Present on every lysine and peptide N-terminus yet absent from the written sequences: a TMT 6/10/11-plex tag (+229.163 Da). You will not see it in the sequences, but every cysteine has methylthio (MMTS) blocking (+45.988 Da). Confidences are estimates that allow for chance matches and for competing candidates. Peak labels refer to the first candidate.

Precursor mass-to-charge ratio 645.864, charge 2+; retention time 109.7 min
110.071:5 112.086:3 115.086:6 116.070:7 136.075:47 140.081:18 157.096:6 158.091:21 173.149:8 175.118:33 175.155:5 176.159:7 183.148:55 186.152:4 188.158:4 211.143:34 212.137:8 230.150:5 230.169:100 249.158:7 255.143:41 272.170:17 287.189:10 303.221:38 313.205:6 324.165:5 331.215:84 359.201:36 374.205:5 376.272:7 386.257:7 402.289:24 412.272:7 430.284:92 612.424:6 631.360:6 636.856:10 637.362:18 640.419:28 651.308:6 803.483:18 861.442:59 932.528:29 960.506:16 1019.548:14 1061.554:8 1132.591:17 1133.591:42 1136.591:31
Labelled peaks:
175.118	y1
272.170	y2
359.201	y3
651.308	y5
861.442	y7
960.506	y8
331.215	b1
430.284	b2
640.419	b4
803.483	b5
932.528	b6
1019.548	b7
158.091	y1-NH3
255.143	y2-NH3
412.272	b2-H2O
303.221	a1
402.289	a2
612.424	a4
636.856	precursor-H2O^2
183.148	internal-PL-CO
211.143	internal-PL
374.205	internal-PLY
112.086	immonium R-NH3
136.075	immonium Y
230.169	whole tag
Best candidate: TVPLYESPR [possible, 50%]; else TVPIYESPR [possible, 50%]
The I/L forms fit the peaks equally well.

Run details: Organisms in this study: Mus musculus and Rattus norvegicus. Digestion: trypsin. The spectra were recorded on Q Exactive HF.